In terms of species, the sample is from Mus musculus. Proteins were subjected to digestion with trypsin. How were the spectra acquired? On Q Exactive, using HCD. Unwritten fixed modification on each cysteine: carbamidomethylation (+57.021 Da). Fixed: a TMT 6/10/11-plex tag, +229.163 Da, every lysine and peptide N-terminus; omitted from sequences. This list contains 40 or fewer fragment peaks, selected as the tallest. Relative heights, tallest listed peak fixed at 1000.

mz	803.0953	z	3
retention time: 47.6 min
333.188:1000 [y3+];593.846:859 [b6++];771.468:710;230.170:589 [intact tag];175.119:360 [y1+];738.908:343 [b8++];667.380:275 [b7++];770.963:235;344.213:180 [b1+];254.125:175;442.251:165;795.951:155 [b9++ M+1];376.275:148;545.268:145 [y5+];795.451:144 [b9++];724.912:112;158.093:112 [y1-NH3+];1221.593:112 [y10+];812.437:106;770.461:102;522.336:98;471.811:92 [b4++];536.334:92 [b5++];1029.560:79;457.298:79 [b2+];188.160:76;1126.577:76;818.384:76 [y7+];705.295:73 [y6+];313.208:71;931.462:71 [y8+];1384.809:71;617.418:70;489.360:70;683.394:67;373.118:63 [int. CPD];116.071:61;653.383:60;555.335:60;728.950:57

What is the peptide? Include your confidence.
NLKQEDFE(me)LLCPDGTR, probability 90%

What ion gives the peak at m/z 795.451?
The peak at m/z 795.451 belongs to b9++, i.e. the first 9 residues (NLKQEDFEL), charge 2+.

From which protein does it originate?
Serotransferrin (Tf, Q921I1), residues 573 to 588 (other genes whose proteins hold it: 1).

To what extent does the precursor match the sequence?
The error is +0.9 ppm relative to the theoretical m/z of 803.0946.

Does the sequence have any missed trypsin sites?
The number of missed sites is 1: after K3.